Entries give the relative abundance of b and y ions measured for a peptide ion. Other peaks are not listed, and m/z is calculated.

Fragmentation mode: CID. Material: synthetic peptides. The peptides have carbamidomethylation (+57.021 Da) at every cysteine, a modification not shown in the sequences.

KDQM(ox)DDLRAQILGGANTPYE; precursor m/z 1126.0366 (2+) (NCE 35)
372.188 , 26 (b3)
408.177 , 132 (y3)
509.224 , 98 (y4)
519.223 , 43 (b4)
609.283 , 17 (b10++)
623.267 , 11 (y5)
634.250 , 117 (b5)
694.304 , 16 (y6)
695.360 , 17 (y13++)
722.367 , 38 (b12++)
749.277 , 208 (b6)
751.326 , 85 (y7)
779.388 , 155 (b14++)
808.347 , 121 (y8)
809.415 , 70 (y15++)
862.361 , 99 (b7)
871.928 , 101 (b16++)
921.431 , 117 (y9)
922.452 , 245 (b17++)
940.446 , 81 (y17++)
970.978 , 92 (b18++)
1004.476 , 74 (y18++)
1018.462 , 68 (b8)
1034.515 , 139 (y10)
1052.510 , 999 (b19++)
1061.989 , 813 (y19++)
1089.499 , 390 (b9)
1162.574 , 44 (y11)
1217.558 , 96 (b10)
1233.611 , 10 (y12)
1330.642 , 106 (b11)
1389.712 , 56 (y13)
1443.726 , 82 (b12)
1500.748 , 66 (b13)
1502.796 , 261 (y14)
1557.769 , 18 (b14)
1617.823 , 106 (y15)
1628.806 , 34 (b15)
1742.849 , 23 (b16)
1843.897 , 7 (b17)
1879.885 , 6 (y17)

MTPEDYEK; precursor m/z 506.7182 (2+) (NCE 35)
147.113 , 1 (y1)
233.095 , 304 (b2)
276.155 , 2 (y2)
330.148 , 1 (b3)
342.148 , 4 (y5++)
390.674 , 666 (y6++)
439.219 , 27 (y3)
441.198 , 14 (y7++)
459.191 , 1 (b4)
554.246 , 8 (y4)
574.218 , 18 (b5)
683.288 , 5 (y5)
737.281 , 1 (b6)
780.341 , 999 (y6)
866.324 , 3 (b7)
881.389 , 43 (y7)

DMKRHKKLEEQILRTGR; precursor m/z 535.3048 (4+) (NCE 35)
163.768 , 1 (y4+++)
167.098 , 4 (y3++)
175.119 , 38 (y1)
188.088 , 2 (b3++)
201.463 , 29 (y5+++)
223.448 , 8 (b5+++)
232.140 , 16 (y2)
239.157 , 2 (y6+++)
245.148 , 17 (y4++)
247.075 , 8 (b2)
266.139 , 28 (b4++)
266.146 , 28 (b6+++)
301.690 , 19 (y5++)
333.188 , 51 (y3)
334.668 , 25 (b5++)
346.539 , 8 (b8+++)
358.232 , 20 (y6++)
375.170 , 26 (b3)
389.554 , 34 (b9+++)
405.567 , 202 (y10+++)
422.262 , 285 (y7++)
432.568 , 23 (b10+++)
462.763 , 255 (b7++)
475.254 , 60 (b11+++)
486.783 , 208 (y8++)
489.289 , 91 (y4)
490.963 , 294 (y12+++)
519.305 , 256 (b8++)
531.271 , 1 (b4)
550.643 , 68 (b13+++)
551.304 , 439 (y9++)
588.683 , 109 (y14+++)
602.373 , 162 (y5)
607.846 , 999 (y10++)
636.360 , 32 (b15+++)
648.348 , 137 (b10++)
655.367 , 81 (b16+++)
668.330 , 122 (b5)
671.894 , 971 (y11++)
675.062 , 59 (y16+++)
712.377 , 59 (b11++)
715.457 , 34 (y6)
735.941 , 104 (y12++)
768.919 , 44 (b12++)
796.425 , 108 (b6)
804.471 , 42 (y13++)
825.461 , 16 (b13++)
843.516 , 9 (y7)
882.521 , 7 (y14++)
903.512 , 4 (b14++)
924.520 , 6 (b7)
946.569 , 2 (y15++)
972.559 , 5 (y8)
982.547 , 1 (b16++)
1037.604 , 1 (b8)
1101.601 , 2 (y9)
1166.646 , 1 (b9)
1214.685 , 1 (y10)
1423.747 , 1 (b11)

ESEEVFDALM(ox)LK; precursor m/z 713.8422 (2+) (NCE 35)
217.082 , 2 (b2)
260.197 , 43 (y2)
346.124 , 19 (b3)
407.232 , 232 (y3)
427.228 , 20 (y7++)
475.167 , 43 (b4)
476.762 , 4 (y8++)
520.316 , 156 (y4)
541.284 , 8 (y9++)
574.235 , 172 (b5)
591.353 , 136 (y5)
605.805 , 18 (y10++)
649.321 , 9 (y11++)
706.380 , 331 (y6)
721.304 , 7 (b6)
836.331 , 41 (b7)
853.449 , 999 (y7)
907.368 , 49 (b8)
952.517 , 217 (y8)
1020.452 , 96 (b9)
1081.560 , 79 (y9)
1167.487 , 50 (b10)
1210.602 , 29 (y10)
1280.572 , 57 (b11)
1297.634 , 1 (y11)

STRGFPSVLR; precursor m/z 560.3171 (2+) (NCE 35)
175.119 , 641 (y1)
189.087 , 36 (b2)
275.143 , 166 (b5++)
286.182 , 229 (y5++)
288.203 , 355 (y2)
345.188 , 248 (b3)
367.185 , 130 (b7++)
387.271 , 120 (y3)
388.227 , 149 (y7++)
402.210 , 456 (b4)
416.719 , 262 (b8++)
466.277 , 313 (y8++)
473.261 , 443 (b9++)
474.303 , 489 (y4)
549.278 , 999 (b5)
571.356 , 818 (y5)
646.331 , 230 (b6)
718.425 , 289 (y6)
733.363 , 410 (b7)
775.446 , 630 (y7)
832.431 , 396 (b8)
931.547 , 14 (y8)
945.515 , 653 (b9)

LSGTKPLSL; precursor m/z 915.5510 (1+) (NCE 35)
258.145 , 1 (b3)
332.218 , 7 (y3)
359.193 , 528 (b4)
429.271 , 340 (y4)
487.287 , 616 (b5)
557.366 , 229 (y5)
584.340 , 241 (b6)
658.413 , 72 (y6)
697.424 , 848 (b7)
715.435 , 353 (y7)
784.456 , 999 (b8)
802.467 , 279 (y8)

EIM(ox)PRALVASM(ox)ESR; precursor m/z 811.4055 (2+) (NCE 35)
262.151 , 903 (y2)
390.169 , 95 (b3)
391.194 , 73 (y3)
398.187 , 194 (y7++)
414.226 , 80 (b7++)
487.222 , 196 (b4)
490.247 , 90 (y9++)
499.279 , 131 (b9++)
538.229 , 237 (y4)
568.298 , 471 (y10++)
616.824 , 485 (y11++)
625.261 , 551 (y5)
643.323 , 158 (b5)
690.342 , 340 (y12++)
696.298 , 815 (y6)
724.350 , 154 (b13++)
795.367 , 566 (y7)
827.444 , 117 (b7)
908.451 , 280 (y8)
926.513 , 241 (b8)
979.488 , 342 (y9)
997.550 , 228 (b9)
1084.582 , 72 (b10)
1135.589 , 73 (y10)
1231.617 , 109 (b11)
1232.642 , 480 (y11)
1360.660 , 999 (b12)
1379.677 , 42 (y12)
1447.692 , 205 (b13)
1492.761 , 11 (y13)

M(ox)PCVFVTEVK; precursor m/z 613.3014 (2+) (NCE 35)
245.095 , 150 (b2)
246.181 , 331 (y2)
288.174 , 24 (y5++)
361.708 , 13 (y6++)
375.224 , 93 (y3)
405.126 , 88 (b3)
411.242 , 10 (y7++)
476.271 , 528 (y4)
491.257 , 334 (y8++)
504.194 , 286 (b4)
539.784 , 198 (y9++)
575.340 , 488 (y5)
651.263 , 59 (b5)
722.408 , 999 (y6)
750.331 , 114 (b6)
821.477 , 519 (y7)
851.379 , 49 (b7)
980.422 , 281 (b8)
981.507 , 731 (y8)
1078.560 , 240 (y9)
1079.490 , 223 (b9)